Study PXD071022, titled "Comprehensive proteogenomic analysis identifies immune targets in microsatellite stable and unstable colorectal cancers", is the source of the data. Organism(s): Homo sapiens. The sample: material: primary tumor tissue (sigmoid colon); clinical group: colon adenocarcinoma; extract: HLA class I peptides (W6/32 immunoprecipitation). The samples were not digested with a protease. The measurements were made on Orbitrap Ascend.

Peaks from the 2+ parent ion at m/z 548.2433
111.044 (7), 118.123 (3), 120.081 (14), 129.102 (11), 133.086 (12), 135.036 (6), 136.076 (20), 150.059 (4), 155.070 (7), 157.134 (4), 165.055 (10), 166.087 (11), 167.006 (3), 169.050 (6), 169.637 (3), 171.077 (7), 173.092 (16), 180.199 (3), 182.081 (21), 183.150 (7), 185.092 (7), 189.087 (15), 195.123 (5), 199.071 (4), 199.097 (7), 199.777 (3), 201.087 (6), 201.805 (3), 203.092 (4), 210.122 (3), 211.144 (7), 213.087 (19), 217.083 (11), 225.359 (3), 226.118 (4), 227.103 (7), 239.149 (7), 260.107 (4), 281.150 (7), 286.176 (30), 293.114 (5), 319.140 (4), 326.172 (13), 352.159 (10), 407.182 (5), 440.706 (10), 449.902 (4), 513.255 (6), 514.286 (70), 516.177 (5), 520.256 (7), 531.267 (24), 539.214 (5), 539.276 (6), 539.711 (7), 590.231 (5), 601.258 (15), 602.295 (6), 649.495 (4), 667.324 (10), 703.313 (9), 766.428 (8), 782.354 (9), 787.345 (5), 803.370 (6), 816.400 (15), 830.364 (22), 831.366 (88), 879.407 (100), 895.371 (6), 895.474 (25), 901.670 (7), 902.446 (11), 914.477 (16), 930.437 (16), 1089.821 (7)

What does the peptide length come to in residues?
Its length is 10 residues.

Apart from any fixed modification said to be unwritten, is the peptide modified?
No modifications to list.

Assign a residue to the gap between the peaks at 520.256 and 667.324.
The observed gap, 147.068, agrees with the residue mass of phenylalanine (F), 147.068.

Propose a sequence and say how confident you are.
SEPDFGGKQM
Confidence: firm
Other contenders: none found

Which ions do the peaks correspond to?
y1 150.059; y5 520.256; y6 667.324; y7 782.354; y8 879.407; b2 217.083; y2-18 260.107; b2-18 199.071; a2 189.087; immonium F 120.081

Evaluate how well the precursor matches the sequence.
We calculate m/z 548.2424, so the error is +1.6 ppm.

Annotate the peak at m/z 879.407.
m/z 879.407: y8, the last 8 residues (PDFGGKQM), charge 1+.

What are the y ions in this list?
y1, y5, y6, y7 and y8.